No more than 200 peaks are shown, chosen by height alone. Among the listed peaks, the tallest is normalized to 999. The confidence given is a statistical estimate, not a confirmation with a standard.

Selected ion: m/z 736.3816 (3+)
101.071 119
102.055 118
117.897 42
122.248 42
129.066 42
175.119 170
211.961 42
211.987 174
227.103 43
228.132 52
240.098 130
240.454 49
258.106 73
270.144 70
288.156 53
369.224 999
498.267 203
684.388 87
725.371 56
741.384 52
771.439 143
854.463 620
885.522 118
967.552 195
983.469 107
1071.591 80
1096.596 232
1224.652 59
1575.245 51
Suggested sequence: DADRIIGLLEQEENIEPPR
Conf.: 90%
PTMs: none
Elemental formula: C94H155N27O34
Calculated monoisotopic mass: 2206.1230 Da
Explained intensity: 76%
Backbone bonds with an ion: 8 of 18
From protein: Septum site-determining protein MinD (minD, Q01464)
Neutral mass: 2206.123 Da
Order not fixed by the main ion series: D1-G7, E12-I15
Fragment matches:
m/z 101.071: imm Q
m/z 102.055: imm E
m/z 175.119: y1
m/z 227.103: internal EP
m/z 228.132: internal NI
m/z 240.098: internal EQ-H2O
m/z 258.106: internal EQ
m/z 369.224: y3
m/z 498.267: y4
m/z 725.371: y12-NH3^2
m/z 741.384: b7
m/z 854.463: b8
m/z 967.552: b9
m/z 983.469: y8
m/z 1096.596: b10
m/z 1224.652: b11

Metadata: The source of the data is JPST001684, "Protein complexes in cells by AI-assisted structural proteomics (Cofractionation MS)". The material is from Bacillus subtilis subsp. subtilis str. 168. The sample: strain: 168. Digestion enzyme: trypsin. Instrument of acquisition: Q Exactive.